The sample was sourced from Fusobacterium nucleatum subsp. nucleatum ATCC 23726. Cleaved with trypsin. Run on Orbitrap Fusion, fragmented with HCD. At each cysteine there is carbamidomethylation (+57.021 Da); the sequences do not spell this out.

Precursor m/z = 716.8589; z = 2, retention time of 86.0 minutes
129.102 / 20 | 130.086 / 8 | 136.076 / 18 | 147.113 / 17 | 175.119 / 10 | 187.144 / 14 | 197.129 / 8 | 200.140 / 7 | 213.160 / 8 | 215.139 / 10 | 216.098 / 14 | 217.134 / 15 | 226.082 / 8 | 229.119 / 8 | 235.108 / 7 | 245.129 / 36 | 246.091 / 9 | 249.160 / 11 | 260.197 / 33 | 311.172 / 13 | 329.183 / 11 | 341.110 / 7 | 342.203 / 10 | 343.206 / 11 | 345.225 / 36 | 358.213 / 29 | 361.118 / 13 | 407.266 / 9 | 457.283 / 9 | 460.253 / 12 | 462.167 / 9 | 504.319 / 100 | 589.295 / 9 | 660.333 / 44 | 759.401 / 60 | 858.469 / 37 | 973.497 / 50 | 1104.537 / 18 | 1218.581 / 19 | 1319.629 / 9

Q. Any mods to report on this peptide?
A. No reportable modification.

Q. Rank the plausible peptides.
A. ITNMDVVAEDLGR (almost certain, 99%)

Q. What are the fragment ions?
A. 175.119 [y1], 345.225 [y3], 460.253 [y4], 589.295 [y5], 660.333 [y6], 759.401 [y7], 858.469 [y8], 973.497 [y9], 1104.537 [y10], 1218.581 [y11], 1319.629 [y12], 215.139 [b2], 329.183 [b3], 197.129 [b2-H2O], 311.172 [b3-H2O], 187.144 [a2], 216.098 [internal TN], 229.119 [internal DL], 246.091 [internal NM], 361.118 [internal NMD], 462.167 [internal TNMD]